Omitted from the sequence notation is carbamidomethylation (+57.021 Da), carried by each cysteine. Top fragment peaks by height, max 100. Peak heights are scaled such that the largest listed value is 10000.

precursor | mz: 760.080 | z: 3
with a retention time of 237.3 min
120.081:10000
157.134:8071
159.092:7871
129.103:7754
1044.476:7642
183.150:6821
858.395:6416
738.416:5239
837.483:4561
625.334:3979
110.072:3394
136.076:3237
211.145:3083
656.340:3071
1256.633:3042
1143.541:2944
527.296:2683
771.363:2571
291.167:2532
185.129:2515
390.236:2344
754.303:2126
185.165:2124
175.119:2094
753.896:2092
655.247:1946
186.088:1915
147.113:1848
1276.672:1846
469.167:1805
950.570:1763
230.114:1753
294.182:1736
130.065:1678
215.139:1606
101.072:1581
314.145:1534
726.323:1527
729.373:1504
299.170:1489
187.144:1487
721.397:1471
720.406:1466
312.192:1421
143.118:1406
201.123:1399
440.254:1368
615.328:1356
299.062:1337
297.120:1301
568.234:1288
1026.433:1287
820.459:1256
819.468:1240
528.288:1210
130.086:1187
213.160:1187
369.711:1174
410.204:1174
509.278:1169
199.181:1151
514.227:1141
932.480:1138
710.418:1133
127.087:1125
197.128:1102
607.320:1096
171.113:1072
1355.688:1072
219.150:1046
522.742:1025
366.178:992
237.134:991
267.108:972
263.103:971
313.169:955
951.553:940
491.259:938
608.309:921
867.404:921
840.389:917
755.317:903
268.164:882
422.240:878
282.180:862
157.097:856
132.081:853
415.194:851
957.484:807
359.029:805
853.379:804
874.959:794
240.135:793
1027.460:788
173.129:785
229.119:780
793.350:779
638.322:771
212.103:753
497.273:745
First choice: ALPLTQGQLVLVWSDEHVGSK picked at isotope +1 90%
Mods: none
Elemental formula: C103H165N27O31
Share of listed intensity explained: 46%
Precursor neutral mass: 2277.218 Da (M+1 peak)
Order taken from the database: A1-L2, L4-L9, G19-S20
Peak identities: immonium Q = 101.07, immonium H = 110.07, y1-H2O = 129.10, y1-NH3 = 130.09, y1 = 147.11, a2 = 157.13, immonium W = 159.09, b2 = 185.13, b3 = 282.18, y3 = 291.17, int(PLT-H2O) = 294.18, int(GQL) = 299.17, int(PLT) = 312.19, int(QGQ) = 314.15, int(EHV) = 366.18, y4 = 390.24, int(TQGQ) = 415.19, int(PLTQ) = 440.25, int(SDEH) = 469.17, int(PLTQG) = 497.27, y5-H2O = 509.28, y9-NH3 2+ = 514.23, y9 2+ = 522.74, y5 = 527.30, int(PLTQGQ) = 625.33, y6-H2O = 638.32, y6 = 656.34, y7 = 771.36, y8-H2O = 840.39, y8 = 858.40, y9-NH3 = 1027.46, y9 = 1044.48, y10 = 1143.54, y11 = 1256.63, y12 = 1355.69

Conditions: The sample was prepared from Homo sapiens. Sample conditions: material: peripheral blood mononuclear cells; treatment: inflammatory stimulation; extract: nuclear proteins; method: Q Exactive LC-MS/MS. Digestion enzyme: trypsin. Precursor fragmentation: HCD.